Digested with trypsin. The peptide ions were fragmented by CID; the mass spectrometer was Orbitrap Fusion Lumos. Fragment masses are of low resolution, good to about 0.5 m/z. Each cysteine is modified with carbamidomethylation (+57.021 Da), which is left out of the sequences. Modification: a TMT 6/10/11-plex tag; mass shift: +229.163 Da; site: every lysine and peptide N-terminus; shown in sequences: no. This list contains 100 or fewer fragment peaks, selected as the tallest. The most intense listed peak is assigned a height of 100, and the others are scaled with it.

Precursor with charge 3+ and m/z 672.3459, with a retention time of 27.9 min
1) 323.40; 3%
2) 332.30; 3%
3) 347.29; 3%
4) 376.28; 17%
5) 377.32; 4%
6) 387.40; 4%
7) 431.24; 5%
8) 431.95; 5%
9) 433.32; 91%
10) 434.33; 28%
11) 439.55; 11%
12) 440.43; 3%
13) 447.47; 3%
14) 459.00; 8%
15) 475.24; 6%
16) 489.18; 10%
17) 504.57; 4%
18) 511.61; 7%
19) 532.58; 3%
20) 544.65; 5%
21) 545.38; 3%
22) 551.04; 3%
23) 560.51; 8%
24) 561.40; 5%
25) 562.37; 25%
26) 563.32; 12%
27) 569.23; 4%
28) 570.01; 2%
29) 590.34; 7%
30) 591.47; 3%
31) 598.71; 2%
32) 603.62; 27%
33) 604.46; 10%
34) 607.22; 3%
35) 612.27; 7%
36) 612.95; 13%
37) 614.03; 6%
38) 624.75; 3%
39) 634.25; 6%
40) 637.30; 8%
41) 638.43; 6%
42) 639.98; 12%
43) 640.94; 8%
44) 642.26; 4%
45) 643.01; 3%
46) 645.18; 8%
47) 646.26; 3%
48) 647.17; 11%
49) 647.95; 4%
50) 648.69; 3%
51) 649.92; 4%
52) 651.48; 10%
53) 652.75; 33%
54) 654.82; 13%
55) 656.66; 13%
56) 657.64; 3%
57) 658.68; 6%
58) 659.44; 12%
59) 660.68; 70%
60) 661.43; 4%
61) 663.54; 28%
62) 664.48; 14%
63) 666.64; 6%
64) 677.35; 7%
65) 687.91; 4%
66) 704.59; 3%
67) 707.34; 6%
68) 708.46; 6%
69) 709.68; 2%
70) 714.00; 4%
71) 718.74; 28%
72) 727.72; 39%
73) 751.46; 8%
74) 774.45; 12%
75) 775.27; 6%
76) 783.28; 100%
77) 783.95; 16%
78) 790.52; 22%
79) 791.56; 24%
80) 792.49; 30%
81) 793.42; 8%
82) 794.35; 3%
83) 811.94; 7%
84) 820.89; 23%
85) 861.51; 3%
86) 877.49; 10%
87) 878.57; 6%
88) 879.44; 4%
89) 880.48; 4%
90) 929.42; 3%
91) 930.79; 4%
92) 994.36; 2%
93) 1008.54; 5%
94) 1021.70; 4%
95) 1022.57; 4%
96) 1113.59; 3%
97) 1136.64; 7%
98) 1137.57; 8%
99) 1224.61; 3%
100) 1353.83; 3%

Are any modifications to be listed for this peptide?
No modifications to list.

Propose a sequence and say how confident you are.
{"ASTTSLSGSDSETEGK": "very strong"}

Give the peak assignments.
376.28 y1 | 377.32 y1 isotope | 433.32 y2 | 434.33 y2 isotope | 489.18 b3 | 545.38 y3-NH3 | 562.37 y3 | 563.32 y3 isotope | 590.34 b4 | 591.47 b4 isotope | 603.62 b11-H2O(2+) | 659.44 b5-H2O | 663.54 y4 | 664.48 y4 isotope | 727.72 b13(2+) | 774.45 y5-H2O | 775.27 y5-H2O isotope | 783.28 b14-H2O(2+) | 790.52 b6 | 792.49 y5 | 793.42 y5 isotope | 861.51 y6-H2O | 877.49 b7 | 878.57 b7 isotope | 1021.70 b9 | 1136.64 b10